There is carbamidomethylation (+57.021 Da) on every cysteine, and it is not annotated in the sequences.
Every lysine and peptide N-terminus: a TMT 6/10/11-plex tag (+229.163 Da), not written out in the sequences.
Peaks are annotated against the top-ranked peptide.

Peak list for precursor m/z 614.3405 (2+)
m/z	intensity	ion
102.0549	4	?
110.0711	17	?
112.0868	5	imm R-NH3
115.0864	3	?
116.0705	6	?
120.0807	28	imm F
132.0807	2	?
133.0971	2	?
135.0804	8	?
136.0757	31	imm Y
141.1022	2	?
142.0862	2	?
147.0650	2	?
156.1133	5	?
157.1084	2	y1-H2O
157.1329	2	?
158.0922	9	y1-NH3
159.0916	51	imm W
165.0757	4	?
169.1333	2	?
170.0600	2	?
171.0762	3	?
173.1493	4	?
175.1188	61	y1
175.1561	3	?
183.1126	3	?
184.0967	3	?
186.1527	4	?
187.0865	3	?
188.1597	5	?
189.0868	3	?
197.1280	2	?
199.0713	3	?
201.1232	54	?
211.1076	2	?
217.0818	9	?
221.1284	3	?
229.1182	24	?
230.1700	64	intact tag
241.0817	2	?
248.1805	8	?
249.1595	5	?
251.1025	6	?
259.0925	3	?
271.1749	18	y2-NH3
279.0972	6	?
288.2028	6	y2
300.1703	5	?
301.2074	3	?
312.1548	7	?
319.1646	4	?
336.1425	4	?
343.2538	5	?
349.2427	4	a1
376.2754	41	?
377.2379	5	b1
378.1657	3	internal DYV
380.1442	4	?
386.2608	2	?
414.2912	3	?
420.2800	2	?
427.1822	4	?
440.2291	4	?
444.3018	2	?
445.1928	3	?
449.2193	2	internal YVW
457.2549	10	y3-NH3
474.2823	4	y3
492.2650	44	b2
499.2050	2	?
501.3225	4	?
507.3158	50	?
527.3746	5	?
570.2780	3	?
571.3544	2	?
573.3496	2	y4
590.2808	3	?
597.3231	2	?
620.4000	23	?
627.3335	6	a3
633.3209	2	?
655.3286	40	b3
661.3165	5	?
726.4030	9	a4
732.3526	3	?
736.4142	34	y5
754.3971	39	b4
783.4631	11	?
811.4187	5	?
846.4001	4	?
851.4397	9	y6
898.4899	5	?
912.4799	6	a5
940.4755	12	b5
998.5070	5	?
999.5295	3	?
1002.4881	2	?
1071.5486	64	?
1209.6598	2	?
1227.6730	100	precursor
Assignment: FDYVWLR
Reliability: 99%
Modified residues: only the fixed ones
Molecular formula: C58[13C]4H87N12[15N]O13
Theoretical neutral mass: 1226.6651 Da
Bond coverage: 6 of 6
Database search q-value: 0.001
Species: Homo sapiens
Observed mass: 1226.666 Da
Order not shown by the fragments: none

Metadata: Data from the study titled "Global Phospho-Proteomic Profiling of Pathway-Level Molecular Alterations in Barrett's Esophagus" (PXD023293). Sample from Homo sapiens. Sample details: material: esophageal biopsy; multiplexed: Barrett's esophagus, paired adjacent normal and non-Barrett's control biopsies. Peptides were produced with trypsin as the protease. MS instrument: Q Exactive HF-X. The software merged each recognised isotope cluster into one peak at charge 1.